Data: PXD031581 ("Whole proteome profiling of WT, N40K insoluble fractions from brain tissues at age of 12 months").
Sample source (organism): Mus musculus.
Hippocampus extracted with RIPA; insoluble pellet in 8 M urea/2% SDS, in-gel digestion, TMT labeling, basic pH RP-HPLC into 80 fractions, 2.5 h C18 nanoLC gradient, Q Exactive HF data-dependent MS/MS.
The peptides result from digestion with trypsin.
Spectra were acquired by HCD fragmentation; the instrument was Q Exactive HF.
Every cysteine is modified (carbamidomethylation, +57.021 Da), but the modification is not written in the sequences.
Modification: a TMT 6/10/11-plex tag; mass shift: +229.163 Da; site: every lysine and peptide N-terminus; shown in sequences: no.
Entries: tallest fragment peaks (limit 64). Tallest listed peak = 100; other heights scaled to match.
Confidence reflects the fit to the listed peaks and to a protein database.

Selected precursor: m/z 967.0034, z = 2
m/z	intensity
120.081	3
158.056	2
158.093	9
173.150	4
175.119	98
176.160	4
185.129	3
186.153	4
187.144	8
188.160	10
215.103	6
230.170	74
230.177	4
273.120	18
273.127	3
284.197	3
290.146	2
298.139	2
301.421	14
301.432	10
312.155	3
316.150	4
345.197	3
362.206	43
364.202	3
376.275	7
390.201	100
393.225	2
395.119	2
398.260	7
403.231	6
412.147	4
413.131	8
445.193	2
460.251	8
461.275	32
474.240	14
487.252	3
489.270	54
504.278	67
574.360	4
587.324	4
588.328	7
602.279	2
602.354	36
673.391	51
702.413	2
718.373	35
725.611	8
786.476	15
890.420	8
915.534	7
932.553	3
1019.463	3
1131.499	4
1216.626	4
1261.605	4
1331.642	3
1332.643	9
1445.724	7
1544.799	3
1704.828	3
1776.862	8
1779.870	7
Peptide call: CVIALQEGDVDTLDR (confident, 99%)
Modifications: only the fixed ones; Elemental formula: C78[13C]4H138N21[15N]O29S; Monoisotopic mass: 1931.9825 Da; Precursor error: +5.0 ppm; Share of listed intensity explained: 77%; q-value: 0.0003; Precursor neutral mass: 1931.992 Da; Order not shown by the fragments: G8-D9, V10-D11
Marked peaks: 158.093 [y1-17]; 175.119 [y1]; 185.129 [internal IA]; 215.103 [internal DV]; 230.170 [whole tag]; 273.120 [y2-17]; 284.197 [internal VIA]; 290.146 [y2]; 298.139 [internal VDT-18]; 316.150 [internal VDT]; 362.206 [a1]; 390.201 [b1]; 403.231 [y3]; 445.193 [internal DTLD]; 461.275 [a2]; 487.252 [y4-17]; 489.270 [b2]; 504.278 [y4]; 574.360 [a3]; 602.279 [y5-17]; 602.354 [b3]; 673.391 [b4]; 718.373 [y6]; 786.476 [b5]; 890.420 [y8]; 1019.463 [y9]; 1331.642 [y12]